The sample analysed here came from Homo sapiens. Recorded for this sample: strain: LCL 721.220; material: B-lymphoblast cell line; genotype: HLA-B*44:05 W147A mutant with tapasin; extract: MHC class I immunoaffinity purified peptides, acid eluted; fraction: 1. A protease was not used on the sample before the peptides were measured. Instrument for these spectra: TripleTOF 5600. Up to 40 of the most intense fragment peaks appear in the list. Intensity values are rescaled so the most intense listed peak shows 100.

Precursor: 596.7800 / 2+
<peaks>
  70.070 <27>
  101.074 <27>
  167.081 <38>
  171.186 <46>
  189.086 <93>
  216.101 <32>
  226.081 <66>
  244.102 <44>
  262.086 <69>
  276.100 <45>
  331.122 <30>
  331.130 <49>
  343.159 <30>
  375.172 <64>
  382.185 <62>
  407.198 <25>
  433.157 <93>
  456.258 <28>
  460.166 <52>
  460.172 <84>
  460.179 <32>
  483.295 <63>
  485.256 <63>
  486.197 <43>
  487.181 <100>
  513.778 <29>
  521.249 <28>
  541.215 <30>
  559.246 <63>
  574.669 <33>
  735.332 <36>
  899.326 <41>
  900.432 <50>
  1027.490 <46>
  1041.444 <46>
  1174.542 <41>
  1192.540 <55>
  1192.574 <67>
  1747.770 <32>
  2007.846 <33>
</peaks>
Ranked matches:
  SENEVLNM(ox)QL, firm, 99%
Modifications: oxidation on M8
Chemical formula: C48H81N13O20S
Explained intensity: 17%
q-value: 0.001
Order taken from the database: S1-N3, M8-L10
Fragment ions:
a2: 189.09
b3: 331.12
y3: 407.20
b4: 460.17
y4: 521.25
b5-18: 541.22
b5: 559.25